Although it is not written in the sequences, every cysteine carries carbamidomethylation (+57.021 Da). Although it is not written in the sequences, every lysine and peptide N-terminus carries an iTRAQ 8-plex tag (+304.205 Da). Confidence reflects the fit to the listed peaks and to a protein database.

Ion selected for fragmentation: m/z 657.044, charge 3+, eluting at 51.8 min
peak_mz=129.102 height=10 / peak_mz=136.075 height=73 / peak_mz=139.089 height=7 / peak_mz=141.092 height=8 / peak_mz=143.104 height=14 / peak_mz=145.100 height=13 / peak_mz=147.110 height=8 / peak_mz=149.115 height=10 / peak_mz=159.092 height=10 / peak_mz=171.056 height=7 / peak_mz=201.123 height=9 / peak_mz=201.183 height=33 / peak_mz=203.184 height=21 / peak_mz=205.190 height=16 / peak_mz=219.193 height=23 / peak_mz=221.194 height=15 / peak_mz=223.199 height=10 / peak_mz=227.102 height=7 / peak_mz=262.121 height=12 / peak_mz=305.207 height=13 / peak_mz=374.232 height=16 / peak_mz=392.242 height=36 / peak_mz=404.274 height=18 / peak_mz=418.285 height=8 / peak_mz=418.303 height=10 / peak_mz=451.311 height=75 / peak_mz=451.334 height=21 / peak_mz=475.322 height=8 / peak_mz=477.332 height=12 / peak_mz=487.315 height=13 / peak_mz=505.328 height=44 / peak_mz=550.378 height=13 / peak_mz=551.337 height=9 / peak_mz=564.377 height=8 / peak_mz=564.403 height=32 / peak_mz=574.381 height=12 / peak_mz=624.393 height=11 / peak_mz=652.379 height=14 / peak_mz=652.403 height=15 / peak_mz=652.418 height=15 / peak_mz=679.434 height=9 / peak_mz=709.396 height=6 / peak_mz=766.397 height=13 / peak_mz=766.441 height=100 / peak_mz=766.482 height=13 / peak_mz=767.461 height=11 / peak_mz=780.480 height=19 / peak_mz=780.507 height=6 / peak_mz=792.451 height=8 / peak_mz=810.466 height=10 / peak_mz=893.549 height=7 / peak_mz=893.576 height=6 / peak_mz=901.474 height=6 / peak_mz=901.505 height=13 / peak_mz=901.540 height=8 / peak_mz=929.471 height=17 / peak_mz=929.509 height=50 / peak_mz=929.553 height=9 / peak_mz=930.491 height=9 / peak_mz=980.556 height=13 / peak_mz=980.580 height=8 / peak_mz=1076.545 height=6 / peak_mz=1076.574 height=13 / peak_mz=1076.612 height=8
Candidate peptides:
1. SLFNYFLTDLK - 99%
Modified residues: only the fixed ones
Share of listed intensity explained: 50%
Backbone bonds with an ion: 10 of 10
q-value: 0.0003
Organism: Felis catus
Measured neutral mass: 1968.110 Da
Residues the ladder does not order: none
Identified fragments: 451.311 y1 +K | 564.403 y2 +L | 679.434 y3 +D | 780.480 y4 +T | 893.549 y5 +L | 392.242 b1 +S | 505.328 b2 +L | 652.403 b3 +F | 766.441 b4 +N | 929.509 b5 +Y | 1076.574 b6 +F | 487.315 b2-H2O | 477.332 a2 | 624.393 a3 | 901.505 a5 | 262.121 internal-FN | 136.075 Y immonium

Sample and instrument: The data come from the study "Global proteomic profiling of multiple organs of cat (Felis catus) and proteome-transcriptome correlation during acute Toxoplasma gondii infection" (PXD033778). Biological source: Felis catus. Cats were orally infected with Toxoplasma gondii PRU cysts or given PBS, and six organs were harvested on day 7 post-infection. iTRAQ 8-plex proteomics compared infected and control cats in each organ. Recorded for this sample: time: 7 days post-infection. Cleaved with trypsin. Instrument = TripleTOF 5600.